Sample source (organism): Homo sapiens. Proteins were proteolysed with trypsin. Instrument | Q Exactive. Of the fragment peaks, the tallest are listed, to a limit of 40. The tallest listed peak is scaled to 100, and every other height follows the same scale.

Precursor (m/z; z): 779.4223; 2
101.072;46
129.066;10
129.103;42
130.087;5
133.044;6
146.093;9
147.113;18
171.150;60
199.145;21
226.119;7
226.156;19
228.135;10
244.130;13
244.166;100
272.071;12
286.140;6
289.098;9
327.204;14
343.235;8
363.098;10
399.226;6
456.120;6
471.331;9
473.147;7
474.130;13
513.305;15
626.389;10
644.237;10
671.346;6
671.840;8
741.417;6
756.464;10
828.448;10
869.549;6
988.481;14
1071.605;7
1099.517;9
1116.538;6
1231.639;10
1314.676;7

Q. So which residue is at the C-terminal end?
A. Lysine, K.

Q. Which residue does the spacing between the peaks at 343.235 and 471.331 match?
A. Between the peaks lies a gap of 128.096, matching lysine (K), for which the residue mass is 128.095.

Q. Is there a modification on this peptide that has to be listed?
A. Yes. Modification(s): carbamidomethylation on C4.

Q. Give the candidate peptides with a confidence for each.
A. {"VVQC[+57.0215]SDLGLDKVPK": 0.99}

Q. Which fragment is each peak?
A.
244.166  y2
171.150  a2
101.072  immonium Q
129.103  y1-H2O
199.145  b2
226.156  y2-H2O
147.113  y1
327.204  b3
244.130  int. DK
228.135  int. VQ
363.098  int. C[+57.0215]SD
1231.639  y11
756.464  y7
289.098  int. QC[+57.0215]
471.331  y4
343.235  y3
671.840  y12-NH3^2
1071.605  y10
1314.676  b12
399.226  int. DLGL
869.549  y8
671.346  y12-H2O^2
286.140  int. DLG
133.044  immonium C(cam)
130.087  y1-NH3

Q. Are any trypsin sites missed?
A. Missed after K11; count 1.

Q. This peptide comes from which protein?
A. Decorin (DCN, P07585), residues 64 to 77.

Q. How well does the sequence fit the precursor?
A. The calculated m/z comes out at 779.4189, for an error of +4.4 ppm.

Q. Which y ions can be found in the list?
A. y1, y2, y3, y4, y7, y8, y10 and y11.